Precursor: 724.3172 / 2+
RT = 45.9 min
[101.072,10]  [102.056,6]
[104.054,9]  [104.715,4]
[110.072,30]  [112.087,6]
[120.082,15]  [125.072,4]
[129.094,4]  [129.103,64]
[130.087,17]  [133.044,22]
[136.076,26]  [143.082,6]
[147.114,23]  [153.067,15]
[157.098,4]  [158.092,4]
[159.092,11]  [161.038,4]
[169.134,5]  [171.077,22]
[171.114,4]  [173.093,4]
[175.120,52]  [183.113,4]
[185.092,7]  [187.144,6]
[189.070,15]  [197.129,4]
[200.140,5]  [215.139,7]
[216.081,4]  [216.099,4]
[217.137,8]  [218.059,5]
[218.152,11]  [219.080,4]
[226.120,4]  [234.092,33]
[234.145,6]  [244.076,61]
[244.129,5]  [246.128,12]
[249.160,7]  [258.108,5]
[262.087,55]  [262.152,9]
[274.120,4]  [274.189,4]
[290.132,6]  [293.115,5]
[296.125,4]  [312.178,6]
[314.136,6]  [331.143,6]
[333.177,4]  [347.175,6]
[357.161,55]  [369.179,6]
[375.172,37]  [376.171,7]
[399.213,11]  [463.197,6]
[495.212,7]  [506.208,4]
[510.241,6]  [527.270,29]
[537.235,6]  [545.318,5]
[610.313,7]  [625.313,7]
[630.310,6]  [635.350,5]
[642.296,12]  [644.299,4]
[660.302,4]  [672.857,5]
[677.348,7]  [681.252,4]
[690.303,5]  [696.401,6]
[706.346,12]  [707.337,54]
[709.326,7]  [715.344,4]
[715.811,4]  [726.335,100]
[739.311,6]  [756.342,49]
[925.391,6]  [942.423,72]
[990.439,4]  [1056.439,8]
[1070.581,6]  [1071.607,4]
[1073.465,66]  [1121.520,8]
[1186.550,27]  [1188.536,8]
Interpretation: C[+57.0215]TIMWNDQSHR - 99%
Mods: carbamidomethylation on C1
Calculated monoisotopic mass: 1446.6133 Da
Precursor error: +4.6 ppm
Explained intensity: 52%
Cleavages seen: 10 of 10
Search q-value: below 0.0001
Protein match: Ribosome quality control complex subunit 1 (CAALFM_C207610CA, A0A1D8PHX5)
Organism: Candida albicans
Measured neutral mass: 1446.620 Da
Order not shown by the fragments: none
Identified fragments: 101.072 (immonium Q), 104.054 (immonium M), 110.072 (immonium H), 112.087 (immonium R-NH3), 133.044 (a1), 158.092 (y1-NH3), 159.092 (immonium W), 175.120 (y1), 187.144 (TI-CO internal), 197.129 (TI-H2O internal), 215.139 (TI internal), 216.099 (QS internal), 234.092 (a2), 244.076 (b2-H2O), 262.087 (b2), 312.178 (y2), 347.175 (a3), 357.161 (b3-H2O), 375.172 (b3), 399.213 (y3), 463.197 (y7-NH3 2+), 506.208 (b4), 510.241 (y4-NH3), 527.270 (y4), 537.235 (y8 2+), 642.296 (y5), 644.299 (y10 2+), 715.811 (precursor-NH3 2+), 739.311 (y6-NH3), 756.342 (y6), 925.391 (y7-NH3), 942.423 (y7), 1056.439 (y8-NH3), 1073.465 (y8), 1186.550 (y9)

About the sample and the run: The material is from Candida albicans. Sample conditions: material: isolated mitochondria; extract: FASP trypsin digest. Proteins were digested with trypsin. Spectra were recorded on LTQ Orbitrap Elite using HCD fragmentation.